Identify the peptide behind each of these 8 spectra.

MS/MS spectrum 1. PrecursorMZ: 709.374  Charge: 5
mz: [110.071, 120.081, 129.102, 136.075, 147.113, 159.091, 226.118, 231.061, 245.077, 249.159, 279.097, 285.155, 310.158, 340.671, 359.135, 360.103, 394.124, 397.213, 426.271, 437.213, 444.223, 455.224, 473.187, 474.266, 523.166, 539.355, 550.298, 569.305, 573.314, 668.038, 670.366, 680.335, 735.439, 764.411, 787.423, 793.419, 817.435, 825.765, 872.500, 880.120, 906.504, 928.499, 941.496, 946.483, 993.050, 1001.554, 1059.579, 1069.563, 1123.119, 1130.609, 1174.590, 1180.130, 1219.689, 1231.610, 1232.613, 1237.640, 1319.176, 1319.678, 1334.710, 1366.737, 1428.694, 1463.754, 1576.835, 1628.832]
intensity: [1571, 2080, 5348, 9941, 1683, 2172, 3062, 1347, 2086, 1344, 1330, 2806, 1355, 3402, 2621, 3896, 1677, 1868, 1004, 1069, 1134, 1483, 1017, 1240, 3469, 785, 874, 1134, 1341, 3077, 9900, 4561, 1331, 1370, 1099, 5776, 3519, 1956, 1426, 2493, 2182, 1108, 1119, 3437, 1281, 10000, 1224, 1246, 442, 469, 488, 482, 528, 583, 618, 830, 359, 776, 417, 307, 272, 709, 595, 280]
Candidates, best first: {"DKPNPQLIYDDEIPSLKIEDTVFHVFDKVK": "90%"}
Mods: none
Share of listed intensity explained: 64%
Bond coverage: 14 of 29
Taxon: Homo sapiens
Order not fixed by the main ion series: D1-N4, P5-Q6, D11-I13, P14-K17, T21-F23, V25-V29
Annotation: {"imm H": 110.071, "imm F": 120.081, "y1-H2O": 129.102, "imm Y": 136.075, "y1": 147.113, "b2-H2O": 226.118, "int DD": 231.061, "int DE": 245.077, "int YD": 279.097, "b6++": 340.671, "int DDE": 360.103, "int YDD": 394.124, "b7++": 397.213, "int PSLK": 426.271, "b4-H2O": 437.213, "b4": 455.224, "int DDEI": 473.187, "int YDDE": 523.166, "int PSLKI": 539.355, "int PNPQL": 550.298, "y17+++": 668.038, "b6": 680.335, "y6": 735.439, "b7": 793.419, "y7": 872.500, "b8": 906.504, "y17++": 1001.554, "b9": 1069.563, "y20++": 1180.130, "y10": 1219.689, "y21++": 1237.640, "y22++": 1319.176, "y22++ iso1": 1319.678, "y11": 1334.710, "y12": 1463.754, "y13": 1576.835}

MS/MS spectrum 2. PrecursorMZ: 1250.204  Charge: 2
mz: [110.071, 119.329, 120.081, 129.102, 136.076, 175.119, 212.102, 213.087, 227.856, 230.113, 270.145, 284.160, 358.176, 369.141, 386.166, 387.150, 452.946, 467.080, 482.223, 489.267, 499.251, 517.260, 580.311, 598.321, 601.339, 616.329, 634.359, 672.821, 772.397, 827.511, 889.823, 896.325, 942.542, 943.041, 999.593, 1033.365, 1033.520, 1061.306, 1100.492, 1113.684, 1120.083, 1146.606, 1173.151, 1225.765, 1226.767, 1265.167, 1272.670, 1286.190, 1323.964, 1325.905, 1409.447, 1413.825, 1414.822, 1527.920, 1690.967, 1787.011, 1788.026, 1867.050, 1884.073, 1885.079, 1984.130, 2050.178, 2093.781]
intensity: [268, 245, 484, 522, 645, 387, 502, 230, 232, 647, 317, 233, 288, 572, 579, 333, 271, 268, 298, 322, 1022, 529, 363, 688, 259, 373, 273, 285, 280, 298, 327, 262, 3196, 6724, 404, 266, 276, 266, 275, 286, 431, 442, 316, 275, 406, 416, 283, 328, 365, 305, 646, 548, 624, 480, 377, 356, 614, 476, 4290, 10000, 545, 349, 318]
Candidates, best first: {"QTSSLVPPYLGMILTALLQGLAGR": "90%"}
Mods: none
Share of listed intensity explained: 53%
Bond coverage: 10 of 23
Taxon: Homo sapiens
Order not fixed by the main ion series: Q1-T2, S3-L5, P8-L10, G11-M12, T15-A16, Q19-G23
Annotation: {"imm Y": 136.076, "y1": 175.119, "b2-H2O": 212.102, "b2-NH3": 213.087, "b2": 230.113, "int PPY": 358.176, "b4-H2O": 386.166, "b4-NH3": 387.150, "a5": 489.267, "b5-H2O": 499.251, "b5": 517.260, "b6-H2O": 598.321, "y6": 601.339, "b6": 616.329, "y8": 827.511, "y18++": 942.542, "y18++ iso1": 943.041, "y10": 999.593, "y12": 1225.765, "y12 iso1": 1226.767, "y14": 1413.825, "y14 iso1": 1414.822, "y17": 1787.011, "y17 iso1": 1788.026, "y18-NH3": 1867.050, "y18": 1884.073}

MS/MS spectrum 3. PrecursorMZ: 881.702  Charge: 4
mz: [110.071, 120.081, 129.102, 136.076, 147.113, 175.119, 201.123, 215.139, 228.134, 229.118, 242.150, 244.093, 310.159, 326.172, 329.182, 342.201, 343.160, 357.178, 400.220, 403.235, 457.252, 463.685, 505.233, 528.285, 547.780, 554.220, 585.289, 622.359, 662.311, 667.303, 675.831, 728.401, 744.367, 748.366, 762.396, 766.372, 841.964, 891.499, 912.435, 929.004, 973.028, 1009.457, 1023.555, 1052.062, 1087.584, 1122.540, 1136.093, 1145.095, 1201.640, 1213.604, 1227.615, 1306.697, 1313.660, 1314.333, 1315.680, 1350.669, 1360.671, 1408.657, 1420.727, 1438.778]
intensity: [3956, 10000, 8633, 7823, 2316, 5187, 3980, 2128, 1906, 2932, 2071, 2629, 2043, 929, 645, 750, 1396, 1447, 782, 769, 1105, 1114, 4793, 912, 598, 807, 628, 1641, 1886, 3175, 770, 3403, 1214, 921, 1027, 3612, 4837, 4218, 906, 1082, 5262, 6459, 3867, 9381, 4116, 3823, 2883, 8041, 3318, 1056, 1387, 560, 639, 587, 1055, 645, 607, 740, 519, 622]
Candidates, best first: {"EGHTEIVQDLLDAGTYVNIPDRSGDTVLIGAVR": "99%"}
Mods: none
Share of listed intensity explained: 72%
Bond coverage: 16 of 32
Taxon: Homo sapiens
Order not fixed by the main ion series: E1-E5, N18-I19, P20-D21, R22-V32
Annotation: {"imm H": 110.071, "imm Y": 136.076, "y1": 175.119, "int TV": 201.123, "int VQ": 228.134, "int DL": 229.118, "int IGA": 242.150, "int QD": 244.093, "int IPD": 326.172, "int EIV": 342.201, "int VQD": 343.160, "int QDL": 357.178, "b9++": 505.233, "b5": 554.220, "y12++": 622.359, "b6": 667.303, "b12++": 675.831, "y14++": 728.401, "b7-H2O": 748.366, "b7": 766.372, "y16++": 841.964, "y17++": 891.499, "b17-H2O++": 912.435, "y18++": 973.028, "b9": 1009.457, "y19++": 1023.555, "y20++": 1052.062, "y21++": 1087.584, "b10": 1122.540, "y22-H2O++": 1136.093, "y22++": 1145.095, "y23++": 1201.640, "y25-H2O++": 1306.697, "y25++": 1315.680}

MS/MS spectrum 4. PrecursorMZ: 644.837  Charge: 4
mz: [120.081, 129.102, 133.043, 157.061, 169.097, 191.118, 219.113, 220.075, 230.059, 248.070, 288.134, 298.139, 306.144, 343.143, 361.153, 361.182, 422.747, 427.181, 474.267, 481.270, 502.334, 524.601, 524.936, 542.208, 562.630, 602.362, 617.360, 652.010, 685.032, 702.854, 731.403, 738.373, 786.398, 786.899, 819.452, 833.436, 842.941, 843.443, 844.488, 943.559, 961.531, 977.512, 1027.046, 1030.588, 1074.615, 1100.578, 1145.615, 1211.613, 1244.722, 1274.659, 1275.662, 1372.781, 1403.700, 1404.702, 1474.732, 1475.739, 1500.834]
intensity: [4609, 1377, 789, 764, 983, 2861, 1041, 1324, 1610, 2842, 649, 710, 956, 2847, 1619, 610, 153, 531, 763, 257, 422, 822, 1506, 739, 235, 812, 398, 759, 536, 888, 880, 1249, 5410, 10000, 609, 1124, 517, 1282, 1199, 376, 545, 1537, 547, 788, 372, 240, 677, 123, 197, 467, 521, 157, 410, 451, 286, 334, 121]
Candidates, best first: {"AFSAFVGQMHQQGILKTDDLITR": "99%"}
Mods: none
Share of listed intensity explained: 28%
Bond coverage: 14 of 22
Taxon: Homo sapiens
Order not fixed by the main ion series: A1-F2, G7-M9, G13-I14, T17-D18, L20-R23
Annotation: {"imm F": 120.081, "a2": 191.118, "b2": 219.113, "b3-H2O": 288.134, "b3": 306.144, "y8++": 481.270, "y4": 502.334, "y5": 617.360, "y17+++": 652.010, "y18+++": 685.032, "y14++": 819.452, "y7": 833.436, "y8": 961.531, "y17++": 977.512, "y18++": 1027.046, "y9": 1074.615, "y19++": 1100.578, "y11": 1244.722, "y12": 1372.781, "y13": 1500.834}

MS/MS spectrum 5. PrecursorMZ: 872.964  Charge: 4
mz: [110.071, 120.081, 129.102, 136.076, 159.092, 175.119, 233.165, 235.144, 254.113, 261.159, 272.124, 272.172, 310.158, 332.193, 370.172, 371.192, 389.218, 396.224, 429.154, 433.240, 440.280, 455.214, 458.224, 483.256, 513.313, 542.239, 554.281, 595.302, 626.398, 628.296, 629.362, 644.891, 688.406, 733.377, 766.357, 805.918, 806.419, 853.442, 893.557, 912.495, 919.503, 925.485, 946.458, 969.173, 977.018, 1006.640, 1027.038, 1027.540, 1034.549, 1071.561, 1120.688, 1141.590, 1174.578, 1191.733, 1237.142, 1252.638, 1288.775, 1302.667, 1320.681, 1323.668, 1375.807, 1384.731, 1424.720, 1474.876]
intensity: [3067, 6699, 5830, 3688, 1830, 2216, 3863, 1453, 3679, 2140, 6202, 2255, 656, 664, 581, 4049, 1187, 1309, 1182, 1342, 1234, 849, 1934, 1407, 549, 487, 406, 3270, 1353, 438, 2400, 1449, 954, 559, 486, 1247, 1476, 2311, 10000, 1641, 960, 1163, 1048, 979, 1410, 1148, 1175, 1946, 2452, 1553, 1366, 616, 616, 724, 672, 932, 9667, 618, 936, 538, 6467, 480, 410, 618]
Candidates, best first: {"FLQPVHKIDMNLTDLLGELQRDPWPVTQGK": "90%"}
Mods: none
Share of listed intensity explained: 33%
Bond coverage: 8 of 29
Taxon: Homo sapiens
Order not fixed by the main ion series: F1-L2, P4-L12, T13-L16, G17-D22, P23-W24, P25-V26, Q28-K30
Annotation: {"imm H": 110.071, "imm F": 120.081, "y1-H2O": 129.102, "imm W": 159.092, "a2": 233.165, "b2": 261.159, "y3": 332.193, "int ELQ": 371.192, "b3": 389.218, "y4": 433.240, "int PVTQG": 483.256, "y6": 629.362, "y14++": 805.918, "y14++ iso1": 806.419, "y8": 912.495, "y18++": 1027.038, "y18++ iso1": 1027.540}

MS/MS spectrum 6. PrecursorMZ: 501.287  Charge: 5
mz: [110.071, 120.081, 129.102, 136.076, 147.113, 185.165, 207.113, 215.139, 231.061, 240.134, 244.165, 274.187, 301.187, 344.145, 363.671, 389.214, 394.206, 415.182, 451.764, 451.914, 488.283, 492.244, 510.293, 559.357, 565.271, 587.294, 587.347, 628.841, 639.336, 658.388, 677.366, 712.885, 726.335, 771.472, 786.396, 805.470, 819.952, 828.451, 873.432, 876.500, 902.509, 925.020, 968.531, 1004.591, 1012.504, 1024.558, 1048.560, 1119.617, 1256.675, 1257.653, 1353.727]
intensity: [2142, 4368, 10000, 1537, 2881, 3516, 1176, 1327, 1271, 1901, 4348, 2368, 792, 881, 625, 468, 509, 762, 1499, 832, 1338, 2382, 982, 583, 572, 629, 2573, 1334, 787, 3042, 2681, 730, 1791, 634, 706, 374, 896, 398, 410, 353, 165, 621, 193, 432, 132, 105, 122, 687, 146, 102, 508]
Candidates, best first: {"LVEKPSPLTLAPHDFANIKANVK": "99%"}
Mods: none
Share of listed intensity explained: 47%
Bond coverage: 11 of 22
Taxon: Homo sapiens
Order not fixed by the main ion series: L1-P5, T9-L10, F15-I18, K19-V22
Annotation: {"imm H": 110.071, "imm F": 120.081, "y1-H2O": 129.102, "y1": 147.113, "a2": 185.165, "y12+++": 451.914, "y5": 559.357, "y11++": 628.841, "y12++": 677.366, "y13++": 712.885, "y15++": 819.952, "y16++": 876.500, "y17++": 925.020, "y18++": 968.531, "y9": 1004.591, "y10": 1119.617, "y11": 1256.675, "y12": 1353.727}

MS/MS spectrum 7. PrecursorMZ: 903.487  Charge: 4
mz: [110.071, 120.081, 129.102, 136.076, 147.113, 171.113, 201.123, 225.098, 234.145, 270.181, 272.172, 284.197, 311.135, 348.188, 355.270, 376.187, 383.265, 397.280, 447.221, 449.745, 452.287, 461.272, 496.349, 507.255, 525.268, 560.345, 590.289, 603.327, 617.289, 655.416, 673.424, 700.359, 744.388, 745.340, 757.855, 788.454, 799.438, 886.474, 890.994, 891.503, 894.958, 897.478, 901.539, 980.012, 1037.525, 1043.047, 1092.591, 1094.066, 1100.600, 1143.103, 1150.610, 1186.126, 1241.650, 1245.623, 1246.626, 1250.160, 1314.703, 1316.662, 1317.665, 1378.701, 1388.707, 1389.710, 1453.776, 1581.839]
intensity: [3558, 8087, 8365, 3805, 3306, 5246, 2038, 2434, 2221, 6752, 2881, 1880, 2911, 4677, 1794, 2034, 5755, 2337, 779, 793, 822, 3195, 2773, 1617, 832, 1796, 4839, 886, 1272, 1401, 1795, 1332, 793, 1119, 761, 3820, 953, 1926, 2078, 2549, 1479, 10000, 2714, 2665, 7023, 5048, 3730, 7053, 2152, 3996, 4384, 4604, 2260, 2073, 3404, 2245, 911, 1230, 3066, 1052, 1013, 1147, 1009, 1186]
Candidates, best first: {"VAVLISGTGSNLQALIDSTREPNSSAQIDIVISNK": "98%"}
Mods: none
Share of listed intensity explained: 49%
Bond coverage: 17 of 34
Taxon: Homo sapiens
Order not fixed by the main ion series: V1-A2, S6-L12, S18-Q27, S33-N34
Annotation: {"y1-H2O": 129.102, "y1": 147.113, "b2": 171.113, "int IS": 201.123, "b3": 270.181, "int AVL": 284.197, "y3": 348.188, "a4": 355.270, "b4": 383.265, "int AVLI": 397.280, "y4": 461.272, "b5": 496.349, "y5": 560.345, "y6-H2O": 655.416, "y6": 673.424, "y7": 788.454, "y8": 901.539, "y18++": 980.012, "y19++": 1037.525, "y20++": 1094.066, "y21++": 1150.610, "y22++": 1186.126, "y23-NH3++": 1241.650, "y23++": 1250.160}

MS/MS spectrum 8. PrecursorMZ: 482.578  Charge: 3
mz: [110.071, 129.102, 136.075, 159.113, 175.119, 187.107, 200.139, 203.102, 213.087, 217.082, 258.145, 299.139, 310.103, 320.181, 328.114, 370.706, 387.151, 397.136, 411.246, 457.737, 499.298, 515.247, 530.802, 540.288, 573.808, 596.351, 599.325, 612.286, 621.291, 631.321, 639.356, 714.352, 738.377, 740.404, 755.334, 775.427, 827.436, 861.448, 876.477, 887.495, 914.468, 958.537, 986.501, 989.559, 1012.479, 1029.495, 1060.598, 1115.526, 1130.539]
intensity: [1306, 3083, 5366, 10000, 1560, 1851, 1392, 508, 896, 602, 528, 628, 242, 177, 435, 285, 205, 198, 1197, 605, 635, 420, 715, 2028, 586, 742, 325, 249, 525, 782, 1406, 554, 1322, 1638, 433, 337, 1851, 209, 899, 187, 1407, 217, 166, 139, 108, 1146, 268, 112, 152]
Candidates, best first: {"SPDSTANVRIEEK": "90%"}
Mods: none
Share of listed intensity explained: 12%
Bond coverage: 6 of 12
Order not fixed by the main ion series: S1-P2, N7-I10, E11-K13
Annotation: {"y1-H2O": 129.102, "y3++": 203.102, "y2-H2O": 258.145, "b4": 387.151, "y10++": 573.808, "y11++": 631.321, "y7": 887.495, "y8": 958.537}

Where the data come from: This one is from Homo sapiens. The study asks how cells balance plasma membrane budding and late endosome fusion in extracellular vesicle release, following up a CRISPRa screen that identified MARCKSL1 as a regulator of CD63 surface display. These runs are gel bands from TurboID proximity biotinylation pull-downs used to find MARCKSL1 interaction partners in human cells. The digesting enzyme was trypsin. Method used for fragmentation: HCD.